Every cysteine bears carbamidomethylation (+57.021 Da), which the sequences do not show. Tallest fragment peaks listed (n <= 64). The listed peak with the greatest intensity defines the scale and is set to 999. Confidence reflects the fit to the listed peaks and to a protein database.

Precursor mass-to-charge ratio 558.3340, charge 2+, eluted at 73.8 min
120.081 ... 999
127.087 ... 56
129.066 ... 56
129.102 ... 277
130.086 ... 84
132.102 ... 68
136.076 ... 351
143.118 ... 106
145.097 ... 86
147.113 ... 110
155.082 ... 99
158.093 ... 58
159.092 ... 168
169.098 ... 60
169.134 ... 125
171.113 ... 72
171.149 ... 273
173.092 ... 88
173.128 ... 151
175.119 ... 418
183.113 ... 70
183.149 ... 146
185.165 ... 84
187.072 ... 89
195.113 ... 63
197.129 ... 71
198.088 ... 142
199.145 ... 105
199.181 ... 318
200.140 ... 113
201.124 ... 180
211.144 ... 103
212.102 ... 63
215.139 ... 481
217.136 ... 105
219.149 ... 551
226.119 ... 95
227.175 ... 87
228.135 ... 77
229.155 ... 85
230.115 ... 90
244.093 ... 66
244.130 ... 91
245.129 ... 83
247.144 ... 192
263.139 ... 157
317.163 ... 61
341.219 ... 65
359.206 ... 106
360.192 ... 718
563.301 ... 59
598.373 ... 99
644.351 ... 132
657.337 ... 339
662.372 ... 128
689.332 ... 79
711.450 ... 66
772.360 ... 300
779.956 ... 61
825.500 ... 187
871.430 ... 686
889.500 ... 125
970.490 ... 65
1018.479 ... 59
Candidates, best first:
- LLNIVM(+15.99)QLR (confidence 90%)
Chemical formula: C49H90N14O13S; Error: +0.2 ppm; Precursor neutral mass: 1114.653 Da; Order taken from the database: M6-L8
Fragment annotation: y1-NH3 158.093 | y1 175.119 | a2 199.181 | b2 227.175 | b3 341.219 | y4 563.301 | y5-CH4SO 598.373 | y5 662.372 | y6-CH4SO 711.450 | y7-CH4SO 825.500 | y7 889.500

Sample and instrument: This one is from Sporothrix sp. The digesting enzyme was trypsin. Run on Orbitrap Exploris 480, fragmented with HCD.